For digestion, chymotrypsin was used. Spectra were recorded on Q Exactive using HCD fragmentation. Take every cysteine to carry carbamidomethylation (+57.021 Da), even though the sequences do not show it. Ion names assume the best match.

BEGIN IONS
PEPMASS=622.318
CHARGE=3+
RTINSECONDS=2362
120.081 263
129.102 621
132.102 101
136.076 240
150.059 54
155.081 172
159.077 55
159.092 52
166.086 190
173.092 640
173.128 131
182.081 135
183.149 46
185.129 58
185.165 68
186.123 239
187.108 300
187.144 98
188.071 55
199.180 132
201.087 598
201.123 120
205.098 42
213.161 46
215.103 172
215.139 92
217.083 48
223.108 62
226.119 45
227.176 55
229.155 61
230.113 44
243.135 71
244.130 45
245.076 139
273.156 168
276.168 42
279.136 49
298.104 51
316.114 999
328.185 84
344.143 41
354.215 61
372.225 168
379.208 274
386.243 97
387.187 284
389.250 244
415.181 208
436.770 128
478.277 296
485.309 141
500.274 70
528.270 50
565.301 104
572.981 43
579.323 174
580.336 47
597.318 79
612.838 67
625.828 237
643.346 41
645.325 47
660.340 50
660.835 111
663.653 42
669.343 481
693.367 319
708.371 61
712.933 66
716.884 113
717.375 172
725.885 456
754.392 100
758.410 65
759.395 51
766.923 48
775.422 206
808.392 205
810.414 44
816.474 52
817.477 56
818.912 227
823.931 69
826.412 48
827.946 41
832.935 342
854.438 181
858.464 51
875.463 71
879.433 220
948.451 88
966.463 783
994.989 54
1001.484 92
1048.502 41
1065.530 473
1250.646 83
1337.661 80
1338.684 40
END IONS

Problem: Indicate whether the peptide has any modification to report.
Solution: None to report.

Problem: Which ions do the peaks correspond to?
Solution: 166.086: y1+ | 379.208: y3+ | 478.277: y4+ | 579.323: y5+ | 693.367: y6+ | 808.392: y7+ | 879.433: y8+ | 966.463: y9+ | 1065.530: y10+ | 597.318: y11++ | 1250.646: y12+ | 625.828: y12++ | 669.343: y13++ | 725.885: y14++ | 775.422: y15++ | 832.935: y16++ | 201.087: b2+ | 316.114: b3+ | 415.181: b4+ | 528.270: b5+ | 948.451: y9-H2O+ | 1048.502: y10-NH3+ | 660.340: y13-H2O++ | 660.835: y13-NH3++ | 716.884: y14-H2O++ | 717.375: y14-NH3++ | 823.931: y16-H2O++ | 298.104: b3-H2O+ | 173.092: a2+ | 387.187: a4+ | 500.274: a5+ | 159.077: int(SA) | 173.128: int(LS-CO) | 185.165: int(VL-CO) | 186.123: int(GK) | 187.108: int(VS) | 201.123: int(LS) | 213.161: int(VL) | 215.103: int(DV) | 217.083: int(ED-CO) | 245.076: int(ED) | 273.156: int(SGK) | 328.185: int(DVL) | 344.143: int(EDV) | 372.225: int(SGKV) | 120.081: immonium F

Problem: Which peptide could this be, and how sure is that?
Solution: AEDVLSGKVSADNTVGRF (firm)

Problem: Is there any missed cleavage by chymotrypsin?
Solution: Count: 1. Location: after L5.

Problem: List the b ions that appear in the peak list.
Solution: b2, b3, b4 and b5.